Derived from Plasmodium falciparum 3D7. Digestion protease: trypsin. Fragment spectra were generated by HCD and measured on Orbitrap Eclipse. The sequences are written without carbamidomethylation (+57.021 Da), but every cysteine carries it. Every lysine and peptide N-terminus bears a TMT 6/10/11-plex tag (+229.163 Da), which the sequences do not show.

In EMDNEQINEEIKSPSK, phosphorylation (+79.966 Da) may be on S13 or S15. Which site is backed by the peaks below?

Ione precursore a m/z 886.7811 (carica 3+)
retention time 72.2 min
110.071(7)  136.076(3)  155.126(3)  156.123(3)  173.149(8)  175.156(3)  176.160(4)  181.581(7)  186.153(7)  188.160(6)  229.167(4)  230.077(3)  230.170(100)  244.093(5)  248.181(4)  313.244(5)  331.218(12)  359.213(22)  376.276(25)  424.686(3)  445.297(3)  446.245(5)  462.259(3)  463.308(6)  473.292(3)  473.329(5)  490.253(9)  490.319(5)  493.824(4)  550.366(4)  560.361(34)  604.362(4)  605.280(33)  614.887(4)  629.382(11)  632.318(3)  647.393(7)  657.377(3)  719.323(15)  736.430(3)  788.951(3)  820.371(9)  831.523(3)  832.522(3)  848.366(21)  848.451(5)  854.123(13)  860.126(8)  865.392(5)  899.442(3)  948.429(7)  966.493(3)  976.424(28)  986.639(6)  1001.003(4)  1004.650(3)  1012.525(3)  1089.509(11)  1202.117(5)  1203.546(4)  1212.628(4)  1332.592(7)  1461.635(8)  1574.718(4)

Fits S13, not S15: y2 at 463.308 and y3 at 560.361. The modified residue is S13: EMDNEQINEEIKS[Phospho]PSK.

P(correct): 0.99
Annotation: y1 at 376.276, y2 at 463.308, y3 at 560.361, b1 at 359.213, b2 at 490.253, b3 at 605.280, b4 at 719.323, b5 at 848.366, b6 at 976.424, b7 at 1089.509, b8 at 1203.546, b9 at 1332.592, b10 at 1461.635, b11 at 1574.718, b12^2+ at 966.493, y2-H2O at 445.297, y4-H3PO4 at 629.382, y5-H3PO4 at 986.639, y5-H3PO4^2+ at 493.824, y6-H3PO4^2+ at 550.366, y7-H3PO4^2+ at 614.887, y9-H3PO4^2+ at 736.430, b13-H3PO4^2+ at 1001.003, a1 at 331.218, a2 at 462.259, a5 at 820.371, a6 at 948.429, p-H3PO4^3+ at 854.123, int. DN at 230.077, int. NE at 244.093, cleaved tag at 230.170